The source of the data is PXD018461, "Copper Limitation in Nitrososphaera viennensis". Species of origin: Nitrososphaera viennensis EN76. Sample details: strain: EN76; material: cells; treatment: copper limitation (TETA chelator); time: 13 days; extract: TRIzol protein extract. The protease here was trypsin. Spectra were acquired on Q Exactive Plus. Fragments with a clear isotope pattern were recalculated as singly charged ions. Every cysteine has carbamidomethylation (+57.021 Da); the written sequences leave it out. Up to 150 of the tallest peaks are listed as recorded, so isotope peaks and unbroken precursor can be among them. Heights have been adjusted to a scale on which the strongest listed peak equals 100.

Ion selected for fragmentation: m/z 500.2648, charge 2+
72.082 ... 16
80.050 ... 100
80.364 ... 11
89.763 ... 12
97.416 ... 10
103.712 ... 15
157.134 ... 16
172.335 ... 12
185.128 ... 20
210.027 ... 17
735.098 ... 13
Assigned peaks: Imm-V at 72.082, a2 at 157.134, b2 at 185.128
Likeliest peptide: LAVNPDTNR
Confidence in the match: 30%
Runners-up: IAVNPDTNR (confidence 30%); another sequence or form (confidence 40%)
I/L variants: identical fragment masses.
Observed mass: 998.515 Da